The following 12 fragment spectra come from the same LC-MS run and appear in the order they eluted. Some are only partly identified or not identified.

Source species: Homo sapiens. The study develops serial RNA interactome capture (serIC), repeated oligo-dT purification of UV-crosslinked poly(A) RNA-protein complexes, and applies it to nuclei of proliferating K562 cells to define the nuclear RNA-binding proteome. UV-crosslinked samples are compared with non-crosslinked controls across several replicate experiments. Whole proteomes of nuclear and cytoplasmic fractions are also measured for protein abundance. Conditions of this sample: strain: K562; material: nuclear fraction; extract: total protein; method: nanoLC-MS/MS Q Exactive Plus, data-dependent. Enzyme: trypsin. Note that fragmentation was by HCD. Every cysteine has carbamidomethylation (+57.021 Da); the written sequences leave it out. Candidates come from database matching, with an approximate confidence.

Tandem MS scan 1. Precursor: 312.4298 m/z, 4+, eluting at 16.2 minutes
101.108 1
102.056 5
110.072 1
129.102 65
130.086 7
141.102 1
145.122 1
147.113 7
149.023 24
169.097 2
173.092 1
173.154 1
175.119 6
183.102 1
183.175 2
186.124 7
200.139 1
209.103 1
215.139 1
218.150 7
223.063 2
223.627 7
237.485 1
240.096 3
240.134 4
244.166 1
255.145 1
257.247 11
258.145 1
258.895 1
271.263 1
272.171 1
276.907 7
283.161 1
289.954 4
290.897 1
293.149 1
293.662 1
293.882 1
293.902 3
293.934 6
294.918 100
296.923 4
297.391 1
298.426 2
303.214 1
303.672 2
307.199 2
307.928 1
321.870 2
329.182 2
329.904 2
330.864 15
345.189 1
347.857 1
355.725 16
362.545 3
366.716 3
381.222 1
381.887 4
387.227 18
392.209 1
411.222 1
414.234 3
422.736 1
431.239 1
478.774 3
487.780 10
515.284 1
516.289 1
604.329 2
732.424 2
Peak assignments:
147.113 → y1 +K
218.150 → y2 +A
604.329 → y5 +EKE
732.424 → y6 +K
366.716 → y6 2+
431.239 → y7 2+ +E
487.780 → y8 2+ +L
387.227 → y10 3+ +GK
515.284 → b5
258.145 → b5 2+
129.102 → y1-H2O
130.086 → y1-NH3
200.139 → y2-H2O
329.182 → y3-H2O
293.662 → y5-H2O 2+
478.774 → y8-H2O 2+
255.145 → b3-H2O
307.928 → precursor-H2O 4+
101.108 → imm. K
102.056 → imm. E
Sequence: SGKLEKEKEAK
Est. probability: 99%
Lower-ranked matches: none close
Precursor error: -2.2 ppm

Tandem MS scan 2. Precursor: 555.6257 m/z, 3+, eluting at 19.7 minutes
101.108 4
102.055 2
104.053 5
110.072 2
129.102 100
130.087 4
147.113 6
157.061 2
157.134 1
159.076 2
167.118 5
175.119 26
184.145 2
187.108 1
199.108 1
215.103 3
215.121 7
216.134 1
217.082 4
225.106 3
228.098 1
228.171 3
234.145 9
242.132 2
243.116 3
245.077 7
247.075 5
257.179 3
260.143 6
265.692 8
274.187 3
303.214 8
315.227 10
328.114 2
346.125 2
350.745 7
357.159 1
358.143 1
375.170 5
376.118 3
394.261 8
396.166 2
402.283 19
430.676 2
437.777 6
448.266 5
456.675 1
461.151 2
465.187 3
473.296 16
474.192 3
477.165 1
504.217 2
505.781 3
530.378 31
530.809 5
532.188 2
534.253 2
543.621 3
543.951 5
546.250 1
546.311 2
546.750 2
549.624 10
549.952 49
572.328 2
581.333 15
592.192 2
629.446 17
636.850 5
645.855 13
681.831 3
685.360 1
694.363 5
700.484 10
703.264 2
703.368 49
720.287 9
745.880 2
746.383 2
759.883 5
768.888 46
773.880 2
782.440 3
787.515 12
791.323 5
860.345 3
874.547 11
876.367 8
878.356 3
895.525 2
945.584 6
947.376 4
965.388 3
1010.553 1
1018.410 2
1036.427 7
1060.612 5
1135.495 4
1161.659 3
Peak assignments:
175.119 → y1 +R
303.214 → y2 +K
402.283 → y3 +V
530.378 → y4 +K
265.692 → y4 2+
629.446 → y5 +V
315.227 → y5 2+
700.484 → y6 +A
350.745 → y6 2+
787.515 → y7 +S
394.261 → y7 2+
874.547 → y8 +S
437.777 → y8 2+
945.584 → y9 +A
473.296 → y9 2+
1060.612 → y10 +D
530.809 → y10 2+
1161.659 → y11 +T
581.333 → y11 2+
645.855 → y12 2+ +E
703.368 → y13 2+ +D
768.888 → y14 2+ +M
260.143 → b2 +KM
375.170 → b3 +D
504.217 → b4 +E
720.287 → b6 +TD
791.323 → b7 +A
396.166 → b7 2+
878.356 → b8 +S
965.388 → b9 +S
1036.427 → b10 +A
1135.495 → b11 +V
681.831 → b13 2+ +KV
745.880 → b14 2+ +K
257.179 → y4-NH3 2+
572.328 → y11-H2O 2+
636.850 → y12-H2O 2+
694.363 → y13-H2O 2+
759.883 → y14-H2O 2+
242.132 → b2-H2O
243.116 → b2-NH3
357.159 → b3-H2O
358.143 → b3-NH3
703.264 → b6-NH3
860.345 → b8-H2O
430.676 → b8-H2O 2+
947.376 → b9-H2O
474.192 → b9-H2O 2+
1018.410 → b10-H2O
101.108 → a1
549.624 → precursor-H2O 3+
549.952 → precursor-NH3 3+
159.076 → int. AS
217.082 → int. TD
228.171 → int. VK
245.077 → int. DE
247.075 → int. MD
328.114 → int. DET-H2O
346.125 → int. DET
376.118 → int. MDE
461.151 → int. DETD
477.165 → int. MDET
102.055 → imm. E
104.053 → imm. M
746.383 → b14 2+ M+1
Sequence: KMDETDASSAVKVKR
Est. probability: 99%
Lower-ranked matches: none close
Precursor error: -0.6 ppm

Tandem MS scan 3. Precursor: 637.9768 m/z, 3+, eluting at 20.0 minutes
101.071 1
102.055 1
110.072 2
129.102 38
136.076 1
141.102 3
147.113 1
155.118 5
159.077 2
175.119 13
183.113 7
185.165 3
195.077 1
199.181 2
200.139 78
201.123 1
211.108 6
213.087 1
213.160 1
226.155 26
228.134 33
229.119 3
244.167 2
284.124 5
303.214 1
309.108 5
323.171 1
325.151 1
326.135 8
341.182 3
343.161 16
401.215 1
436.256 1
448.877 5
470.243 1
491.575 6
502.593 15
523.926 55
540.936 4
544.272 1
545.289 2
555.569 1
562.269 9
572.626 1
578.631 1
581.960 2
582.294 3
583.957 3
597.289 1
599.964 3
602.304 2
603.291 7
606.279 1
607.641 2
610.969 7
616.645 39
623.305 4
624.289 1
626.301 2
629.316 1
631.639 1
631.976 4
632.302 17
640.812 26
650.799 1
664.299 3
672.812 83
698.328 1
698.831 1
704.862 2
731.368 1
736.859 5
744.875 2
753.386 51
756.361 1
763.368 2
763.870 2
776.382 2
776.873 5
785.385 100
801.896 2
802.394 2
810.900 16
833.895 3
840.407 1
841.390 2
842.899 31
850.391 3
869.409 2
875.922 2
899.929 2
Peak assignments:
175.119 → y1 +R
401.215 → y3 +PE
544.272 → y9 2+
624.289 → y10 2+ +C
672.812 → y11 2+ +P
736.859 → y12 2+ +K
785.385 → y13 2+ +P
523.926 → y13 3+
842.899 → y14 2+ +D
562.269 → y14 3+
599.964 → y15 3+ +I
228.134 → b2 +NI
343.161 → b3 +D
756.361 → b13 2+
869.409 → b15 2+ +PE
640.812 → y11-CH4SO 2+
664.299 → y11-NH3 2+
704.862 → y12-CH4SO 2+
753.386 → y13-CH4SO 2+
776.382 → y13-H2O 2+
776.873 → y13-NH3 2+
810.900 → y14-CH4SO 2+
833.895 → y14-H2O 2+
211.108 → b2-NH3
325.151 → b3-H2O
326.135 → b3-NH3
200.139 → a2
616.645 → precursor-CH4SO 3+
631.976 → precursor-H2O 3+
632.302 → precursor-NH3 3+
201.123 → int. ID-CO
213.087 → int. DP
226.155 → int. PK
229.119 → int. ID
341.182 → int. DPK
101.071 → imm. Q
102.055 → imm. E
Sequence: NIDPKPCTPRGM[Oxidation]QPER
Est. probability: 99%
Lower-ranked matches: none close
Precursor error: -0.3 ppm

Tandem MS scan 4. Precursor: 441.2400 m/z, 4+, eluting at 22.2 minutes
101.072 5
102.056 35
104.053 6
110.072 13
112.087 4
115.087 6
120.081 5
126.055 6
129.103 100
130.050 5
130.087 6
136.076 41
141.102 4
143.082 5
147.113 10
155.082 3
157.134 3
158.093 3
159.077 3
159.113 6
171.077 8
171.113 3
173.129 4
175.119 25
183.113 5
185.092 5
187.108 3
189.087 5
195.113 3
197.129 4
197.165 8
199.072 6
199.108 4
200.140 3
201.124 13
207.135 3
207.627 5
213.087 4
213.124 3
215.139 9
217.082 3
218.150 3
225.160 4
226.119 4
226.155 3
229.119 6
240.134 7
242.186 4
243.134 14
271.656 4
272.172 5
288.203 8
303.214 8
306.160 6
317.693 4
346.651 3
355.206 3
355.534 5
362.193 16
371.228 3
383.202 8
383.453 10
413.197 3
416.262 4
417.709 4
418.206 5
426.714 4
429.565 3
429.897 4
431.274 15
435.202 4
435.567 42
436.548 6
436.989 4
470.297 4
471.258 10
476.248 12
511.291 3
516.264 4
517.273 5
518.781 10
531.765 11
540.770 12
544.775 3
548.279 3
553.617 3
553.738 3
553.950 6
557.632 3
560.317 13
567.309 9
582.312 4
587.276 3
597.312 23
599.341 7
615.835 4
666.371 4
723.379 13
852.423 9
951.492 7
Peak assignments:
175.119 → y1 +R
303.214 → y2 +K
431.274 → y3 +Q
560.317 → y4 +E
723.379 → y5 +Y
362.193 → y5 2+
852.423 → y6 +E
426.714 → y6 2+
951.492 → y7 +V
476.248 → y7 2+
540.770 → y8 2+ +E
597.312 → y9 2+ +L
158.093 → y1-NH3
207.627 → y3-NH3 2+
271.656 → y4-H2O 2+
417.709 → y6-H2O 2+
418.206 → y6-NH3 2+
531.765 → y8-H2O 2+
511.291 → b8-H2O 2+
436.989 → precursor-NH3 4+
371.228 → int. KLE
470.297 → int. KLEV
101.072 → imm. Q
102.056 → imm. E
112.087 → imm. R-NH3
136.076 → imm. Y
Sequence: [Acetyl]-ELRKLEVEYEQKR
Est. probability: 85%
Lower-ranked matches: ELRK[Acetyl]LEVEYEQKR, 5%
Same sequence; the site is what is uncertain.
Precursor error: -6.3 ppm

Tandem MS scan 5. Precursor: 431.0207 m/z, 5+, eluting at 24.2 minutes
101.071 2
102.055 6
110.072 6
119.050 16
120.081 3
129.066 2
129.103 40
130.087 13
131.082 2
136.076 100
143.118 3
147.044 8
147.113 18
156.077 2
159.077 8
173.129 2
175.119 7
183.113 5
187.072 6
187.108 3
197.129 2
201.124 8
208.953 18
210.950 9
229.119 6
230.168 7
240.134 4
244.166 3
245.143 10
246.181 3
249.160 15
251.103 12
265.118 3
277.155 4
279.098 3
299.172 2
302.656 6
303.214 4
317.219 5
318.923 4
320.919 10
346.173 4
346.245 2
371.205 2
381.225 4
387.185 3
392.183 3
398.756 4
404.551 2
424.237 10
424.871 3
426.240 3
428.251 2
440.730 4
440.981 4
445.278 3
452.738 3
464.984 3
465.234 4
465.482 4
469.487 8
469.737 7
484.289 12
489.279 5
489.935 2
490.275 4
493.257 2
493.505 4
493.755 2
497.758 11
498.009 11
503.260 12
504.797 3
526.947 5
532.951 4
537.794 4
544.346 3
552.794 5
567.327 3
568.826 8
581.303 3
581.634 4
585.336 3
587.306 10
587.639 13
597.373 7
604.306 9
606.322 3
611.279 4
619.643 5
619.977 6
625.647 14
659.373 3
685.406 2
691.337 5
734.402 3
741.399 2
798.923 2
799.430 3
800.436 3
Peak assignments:
147.113 → y1 +K
246.181 → y2 +V
317.219 → y3 +A
445.278 → y4 +Q
544.346 → y5 +V
659.373 → y6 +D
537.794 → y10 2+
606.322 → y11 2+ +H
404.551 → y11 3+
734.402 → y13 2+ +KQ
489.935 → y13 3+
798.923 → y14 2+ +E
532.951 → y14 3+
587.306 → y15 3+ +Y
625.647 → y16 3+ +D
277.155 → b2 +YL
392.183 → b3 +D
129.103 → y1-H2O
130.087 → y1-NH3
428.251 → y4-NH3
249.160 → a2
299.172 → int. VQA
101.071 → imm. Q
102.055 → imm. E
110.072 → imm. H
136.076 → imm. Y
587.639 → y15 3+ M+1
799.430 → y14 2+ M+1
Sequence: YLDYEKQHGTEKDVQAVK
Est. probability: 99%
Lower-ranked matches: none close
Precursor error: +1.3 ppm

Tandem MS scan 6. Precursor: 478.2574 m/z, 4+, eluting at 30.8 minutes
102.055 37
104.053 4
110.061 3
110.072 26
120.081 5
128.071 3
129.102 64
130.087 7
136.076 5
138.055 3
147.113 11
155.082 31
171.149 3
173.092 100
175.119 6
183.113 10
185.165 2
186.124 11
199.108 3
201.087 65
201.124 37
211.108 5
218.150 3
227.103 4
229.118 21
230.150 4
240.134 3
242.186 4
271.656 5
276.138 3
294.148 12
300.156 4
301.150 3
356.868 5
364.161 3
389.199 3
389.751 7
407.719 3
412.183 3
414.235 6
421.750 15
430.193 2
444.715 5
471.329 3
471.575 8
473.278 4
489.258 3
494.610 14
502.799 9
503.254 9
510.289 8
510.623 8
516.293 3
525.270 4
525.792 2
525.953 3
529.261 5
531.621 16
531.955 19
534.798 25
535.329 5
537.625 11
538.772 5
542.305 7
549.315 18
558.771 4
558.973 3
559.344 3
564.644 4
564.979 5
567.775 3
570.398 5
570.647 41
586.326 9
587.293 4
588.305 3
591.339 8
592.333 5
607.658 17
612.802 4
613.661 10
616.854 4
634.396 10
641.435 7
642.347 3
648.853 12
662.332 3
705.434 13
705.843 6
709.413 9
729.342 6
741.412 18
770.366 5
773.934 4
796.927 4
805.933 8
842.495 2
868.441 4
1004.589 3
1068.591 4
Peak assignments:
147.113 → y1 +K
294.148 → y2 +M[Oxidation]
535.329 → y4 +LK
634.396 → y5 +V
705.434 → y6 +A
842.495 → y7 +H
421.750 → y7 2+
1068.591 → y9 +PE
534.798 → y9 2+
356.868 → y9 3+
591.339 → y10 2+ +L
648.853 → y11 2+ +D
741.412 → y13 2+ +GK
494.610 → y13 3+
805.933 → y14 2+ +E
537.625 → y14 3+
570.647 → y15 3+ +V
613.661 → y16 3+ +E
201.087 → b2 +AE
300.156 → b3 +V
729.342 → b7
129.102 → y1-H2O
130.087 → y1-NH3
230.150 → y2-CH4SO
276.138 → y2-H2O
471.329 → y4-CH4SO
570.398 → y5-CH4SO
641.435 → y6-CH4SO
389.751 → y7-CH4SO 2+
1004.589 → y9-CH4SO
502.799 → y9-CH4SO 2+
525.792 → y9-H2O 2+
559.344 → y10-CH4SO 2+
616.854 → y11-CH4SO 2+
709.413 → y13-CH4SO 2+
773.934 → y14-CH4SO 2+
796.927 → y14-H2O 2+
173.092 → a2
186.124 → int. GK
199.108 → int. PE-CO
201.124 → int. EV-CO
211.108 → int. EV-H2O
227.103 → int. PE
229.118 → int. EV
242.186 → int. LK
301.150 → int. GKD
364.161 → int. PEH
414.235 → int. VEGK
430.193 → int. EGKD
102.055 → imm. E
104.053 → imm. M
110.072 → imm. H
Sequence: AEVEGKDLPEHAVLKM[Oxidation]K
Est. probability: 99%
Lower-ranked matches: none close
Precursor error: +1.4 ppm

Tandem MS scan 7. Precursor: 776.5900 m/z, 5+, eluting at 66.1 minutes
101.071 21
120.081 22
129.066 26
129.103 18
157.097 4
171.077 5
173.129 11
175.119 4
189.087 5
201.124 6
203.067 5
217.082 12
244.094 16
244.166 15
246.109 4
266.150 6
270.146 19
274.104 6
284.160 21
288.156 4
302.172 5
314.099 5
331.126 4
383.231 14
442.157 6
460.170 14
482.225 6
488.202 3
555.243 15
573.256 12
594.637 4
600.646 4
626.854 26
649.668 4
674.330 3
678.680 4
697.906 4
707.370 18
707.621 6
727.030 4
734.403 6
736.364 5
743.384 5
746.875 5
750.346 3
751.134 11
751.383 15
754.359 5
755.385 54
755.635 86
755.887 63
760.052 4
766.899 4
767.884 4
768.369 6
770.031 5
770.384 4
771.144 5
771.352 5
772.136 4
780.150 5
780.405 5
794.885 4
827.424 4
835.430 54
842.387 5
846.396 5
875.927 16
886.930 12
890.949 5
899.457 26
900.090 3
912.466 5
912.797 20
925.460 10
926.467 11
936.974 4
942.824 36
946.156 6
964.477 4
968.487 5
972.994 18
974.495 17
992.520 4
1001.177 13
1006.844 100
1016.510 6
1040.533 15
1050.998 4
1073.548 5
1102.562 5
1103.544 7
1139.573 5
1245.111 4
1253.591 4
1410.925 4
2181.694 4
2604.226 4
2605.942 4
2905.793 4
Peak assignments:
244.166 → y2 +PK
626.854 → y12 2+
734.403 → y14 2+ +SQ
835.430 → y16 2+ +DS
899.457 → y17 2+ +Q
972.994 → y18 2+ +F
1016.510 → y19 2+ +S
1103.544 → y21 2+ +SS
912.466 → y26 3+
974.495 → y28 3+ +SV
1006.844 → y29 3+ +P
1073.548 → y31 3+ +TV
1102.562 → y32 3+ +S
129.066 → b2 +GA
244.094 → b3 +D
331.126 → b4 +S
460.170 → b5 +E
573.256 → b6 +L
129.103 → y1-H2O
890.949 → y17-NH3 2+
964.477 → y18-NH3 2+
1245.111 → y24-NH3 2+
442.157 → b5-H2O
555.243 → b6-H2O
842.387 → b9-H2O
101.071 → a2
246.109 → int. ASS
266.150 → int. VPS-H2O
270.146 → int. STV-H2O
274.104 → int. ADS
284.160 → int. VPS
288.156 → int. STV
302.172 → int. LST
383.231 → int. VPSV
120.081 → imm. F
912.797 → y26 3+ M+1
Sequence: GADSELSTVPSVTKTQASSSFQDSSQPAGKAEGIREPK picked at isotope +1
Est. probability: 90%
Lower-ranked matches: none close

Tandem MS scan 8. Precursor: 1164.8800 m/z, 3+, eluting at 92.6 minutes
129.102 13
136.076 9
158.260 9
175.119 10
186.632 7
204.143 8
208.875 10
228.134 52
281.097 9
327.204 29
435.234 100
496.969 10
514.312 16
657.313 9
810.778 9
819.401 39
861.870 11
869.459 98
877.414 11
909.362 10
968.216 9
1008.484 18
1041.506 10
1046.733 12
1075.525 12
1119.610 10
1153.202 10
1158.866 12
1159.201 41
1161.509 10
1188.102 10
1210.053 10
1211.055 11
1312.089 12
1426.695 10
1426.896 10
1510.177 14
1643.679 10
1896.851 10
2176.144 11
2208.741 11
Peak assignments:
175.119 → y1 +R
514.312 → y4 +PNK
869.459 → y8
435.234 → y8 2+
1041.506 → y10 +GD
657.313 → y13 2+ +SGQ
1426.695 → y14 +L
819.401 → y16 2+ +PN
1008.484 → y19 2+ +YTN
228.134 → b2 +LN
327.204 → b3 +V
1312.089 → b23 2+
1158.866 → precursor-NH3 3+
136.076 → imm. Y
1159.201 → precursor-NH3 3+ M+1
Sequence: LNVFKNDQDTWDYTNPNLSGQGDPGSNPNKR picked at isotope +1
Est. probability: 65%
Lower-ranked matches: LNVFKN[Deamidated]DQDTWDYTNPNLSGQGDPGSNPNKR, 15%; LNVFKNDQ[Deamidated]DTWDYTNPNLSGQGDPGSNPNKR, 10%

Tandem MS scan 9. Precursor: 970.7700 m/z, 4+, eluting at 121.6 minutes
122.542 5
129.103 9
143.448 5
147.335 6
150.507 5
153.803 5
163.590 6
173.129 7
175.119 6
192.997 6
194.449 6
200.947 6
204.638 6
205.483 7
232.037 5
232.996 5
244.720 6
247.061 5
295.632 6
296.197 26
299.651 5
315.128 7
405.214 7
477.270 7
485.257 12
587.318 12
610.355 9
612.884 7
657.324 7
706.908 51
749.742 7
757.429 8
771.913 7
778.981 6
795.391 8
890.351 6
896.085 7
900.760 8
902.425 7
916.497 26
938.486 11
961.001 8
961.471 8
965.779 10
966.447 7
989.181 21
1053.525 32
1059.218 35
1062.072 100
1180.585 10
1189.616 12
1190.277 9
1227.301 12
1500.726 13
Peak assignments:
175.119 → y1 +R
757.429 → y7
485.257 → y9 2+ +PD
1062.072 → y20 2+
989.181 → y29 3+
1059.218 → y31 3+ +PL
477.270 → b4
296.197 → b3-H2O
587.318 → b5-H2O
173.129 → a2
315.128 → int. GAAD
405.214 → int. IYQ
Sequence: VTIYQVPLPKDSTGAADPPQPHIVGIQSPDQQAALAR picked at isotope +1
Est. probability: 60%
Lower-ranked matches: something else, 40%

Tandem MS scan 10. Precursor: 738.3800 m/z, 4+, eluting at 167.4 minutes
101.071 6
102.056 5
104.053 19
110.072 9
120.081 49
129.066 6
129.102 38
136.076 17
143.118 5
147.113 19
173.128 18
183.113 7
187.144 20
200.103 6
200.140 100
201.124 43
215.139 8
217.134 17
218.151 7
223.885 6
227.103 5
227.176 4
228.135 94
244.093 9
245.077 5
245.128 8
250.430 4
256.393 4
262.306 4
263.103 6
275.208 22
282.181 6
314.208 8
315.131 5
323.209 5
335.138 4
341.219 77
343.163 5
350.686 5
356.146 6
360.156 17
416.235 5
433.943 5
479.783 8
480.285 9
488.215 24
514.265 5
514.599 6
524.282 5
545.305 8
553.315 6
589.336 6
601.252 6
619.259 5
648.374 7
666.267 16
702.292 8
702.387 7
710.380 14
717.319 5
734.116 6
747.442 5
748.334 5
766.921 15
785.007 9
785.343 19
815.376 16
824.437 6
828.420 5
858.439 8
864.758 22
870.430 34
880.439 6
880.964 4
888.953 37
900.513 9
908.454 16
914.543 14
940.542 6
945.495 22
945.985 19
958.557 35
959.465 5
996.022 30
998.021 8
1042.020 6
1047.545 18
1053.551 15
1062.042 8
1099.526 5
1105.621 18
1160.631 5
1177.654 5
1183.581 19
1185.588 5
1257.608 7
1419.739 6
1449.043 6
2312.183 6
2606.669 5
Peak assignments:
147.113 → y1 +K
275.208 → y2 +K
958.557 → y8
479.783 → y8 2+
1105.621 → y9 +F
553.315 → y9 2+
1419.739 → y12 +NEA
710.380 → y12 2+
766.921 → y13 2+ +L
824.437 → y14 2+ +D
888.953 → y15 2+ +E
945.495 → y16 2+ +I
996.022 → y17 2+ +T
870.430 → y22 3+
228.135 → b2 +NL
341.219 → b3 +I
828.420 → b7
959.465 → b8 +M
129.102 → y1-H2O
940.542 → y8-H2O
880.439 → y15-NH3 2+
323.209 → b3-H2O
200.140 → a2
187.144 → int. TI-CO
215.139 → int. TI
217.134 → int. PF-CO
227.103 → int. PE
227.176 → int. LI
244.093 → int. DQ
245.077 → int. ED
245.128 → int. PF
263.103 → int. FD
315.131 → int. NEA
343.163 → int. DLN
360.156 → int. PFD
488.215 → int. PFDQ
619.259 → int. PFDQM
101.071 → imm. Q
102.056 → imm. E
104.053 → imm. M
120.081 → imm. F
480.285 → y8 2+ M+1
Sequence: NLIPFDQMTIEDLNEAFPETKLDKK picked at isotope +1
Est. probability: 90%
Lower-ranked matches: none close

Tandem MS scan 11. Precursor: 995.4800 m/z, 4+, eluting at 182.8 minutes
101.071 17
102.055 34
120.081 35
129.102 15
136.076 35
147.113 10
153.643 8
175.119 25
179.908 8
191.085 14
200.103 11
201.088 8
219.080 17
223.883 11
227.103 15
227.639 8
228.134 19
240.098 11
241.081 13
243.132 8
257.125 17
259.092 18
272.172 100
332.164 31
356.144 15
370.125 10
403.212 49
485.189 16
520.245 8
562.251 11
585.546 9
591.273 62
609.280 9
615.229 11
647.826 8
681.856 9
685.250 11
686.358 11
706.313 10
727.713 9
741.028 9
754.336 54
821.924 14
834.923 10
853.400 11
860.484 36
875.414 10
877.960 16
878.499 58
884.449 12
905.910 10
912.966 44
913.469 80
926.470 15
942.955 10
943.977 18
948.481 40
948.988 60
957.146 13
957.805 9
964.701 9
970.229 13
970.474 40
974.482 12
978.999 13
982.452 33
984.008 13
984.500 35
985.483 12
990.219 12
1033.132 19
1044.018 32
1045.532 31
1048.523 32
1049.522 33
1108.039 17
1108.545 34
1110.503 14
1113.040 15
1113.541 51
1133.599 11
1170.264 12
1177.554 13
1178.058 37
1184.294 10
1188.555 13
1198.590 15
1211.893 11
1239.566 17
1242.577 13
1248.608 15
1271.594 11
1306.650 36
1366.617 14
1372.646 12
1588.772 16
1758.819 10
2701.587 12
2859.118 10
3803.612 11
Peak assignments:
175.119 → y1 +R
272.172 → y2 +P
403.212 → y3 +M
591.273 → y5 +GM
754.336 → y6 +Y
853.400 → y7 +V
982.452 → y8 +E
1110.503 → y9 +Q
1366.617 → y11 +QQ
877.960 → b16 2+
978.999 → b18 2+ +MA
1108.039 → b20 2+ +EE
1306.650 → b24 2+
1188.555 → y21-H2O 2+
970.474 → b18-NH3 2+
1248.608 → b23-NH3 2+
101.071 → imm. Q
102.055 → imm. E
136.076 → imm. Y
1108.545 → b20 2+ M+1
Sequence: LKDINKVAEDLESEGLMAEEVQAVQQQEVYGMMPR picked at isotope +1
Est. probability: 40%
Lower-ranked matches: LKDINKVAEDLESEGLMAEEVQAVQQ[Deamidated]QEVYGMMPR, 25%; LKDINKVAEDLESEGLMAEEVQ[Deamidated]AVQQQEVYGMMPR, 10%; LKDIN[Deamidated]KVAEDLESEGLMAEEVQAVQQQEVYGMMPR, 5%; something else, 20%

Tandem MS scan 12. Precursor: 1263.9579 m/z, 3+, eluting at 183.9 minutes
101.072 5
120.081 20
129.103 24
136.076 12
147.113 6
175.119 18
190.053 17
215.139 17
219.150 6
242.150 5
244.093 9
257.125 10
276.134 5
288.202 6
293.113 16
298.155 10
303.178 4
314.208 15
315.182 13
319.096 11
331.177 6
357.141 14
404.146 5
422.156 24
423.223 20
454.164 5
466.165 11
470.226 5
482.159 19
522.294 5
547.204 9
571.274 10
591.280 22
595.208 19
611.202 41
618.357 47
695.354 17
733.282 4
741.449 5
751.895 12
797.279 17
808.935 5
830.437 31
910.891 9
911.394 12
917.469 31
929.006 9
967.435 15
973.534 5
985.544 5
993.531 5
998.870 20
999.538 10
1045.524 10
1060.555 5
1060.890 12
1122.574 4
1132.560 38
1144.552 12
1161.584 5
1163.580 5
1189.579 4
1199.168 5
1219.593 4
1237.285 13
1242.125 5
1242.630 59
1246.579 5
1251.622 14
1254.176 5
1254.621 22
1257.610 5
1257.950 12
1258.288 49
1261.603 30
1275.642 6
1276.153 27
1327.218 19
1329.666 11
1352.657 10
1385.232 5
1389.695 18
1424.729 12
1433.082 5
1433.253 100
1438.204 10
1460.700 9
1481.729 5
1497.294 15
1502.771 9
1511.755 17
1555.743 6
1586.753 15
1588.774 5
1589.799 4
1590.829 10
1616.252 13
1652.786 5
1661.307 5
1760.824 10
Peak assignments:
175.119 → y1 +R
303.178 → y2 +Q
618.357 → y5 +TTI
830.437 → y7 +PD
917.469 → y8 +S
1045.524 → y9 +Q
1132.560 → y10 +S
1261.603 → y11 +E
1389.695 → y12 +K
695.354 → y12 2+
1502.771 → y13 +L
751.895 → y13 2+
929.006 → y16 2+ +LQL
985.544 → y17 2+ +I
1327.218 → y23 2+
1433.253 → y25 2+ +PD
1497.294 → y26 2+ +K
190.053 → b1 +[Acetyl]-M[Oxidation]
319.096 → b2 +E
482.159 → b3 +Y
611.202 → b4 +E
797.279 → b5 +W
910.891 → b14 2+
967.435 → b15 2+ +I
1144.552 → b18 2+ +LQL
1329.666 → b21 2+ +LKE
1586.753 → b26 2+
1254.176 → y22-NH3 2+
1424.729 → y25-NH3 2+
547.204 → b4-CH4SO
733.282 → b5-CH4SO
454.164 → a3
1242.630 → precursor-CH4SO 3+
1257.950 → precursor-H2O 3+
1258.288 → precursor-NH3 3+
215.139 → int. TI
242.150 → int. LQ
257.125 → int. QQ
293.113 → int. EY
315.182 → int. WK
404.146 → int. EYE-H2O
422.156 → int. EYE
470.226 → int. KPDE
101.072 → imm. Q
136.076 → imm. Y
911.394 → b14 2+ M+1
Sequence: [Acetyl]-M[Oxidation]EYEWKPDEQGLQQILQLLKESQSPDTTIQR
Est. probability: 99%
Lower-ranked matches: none close
Precursor error: -1.3 ppm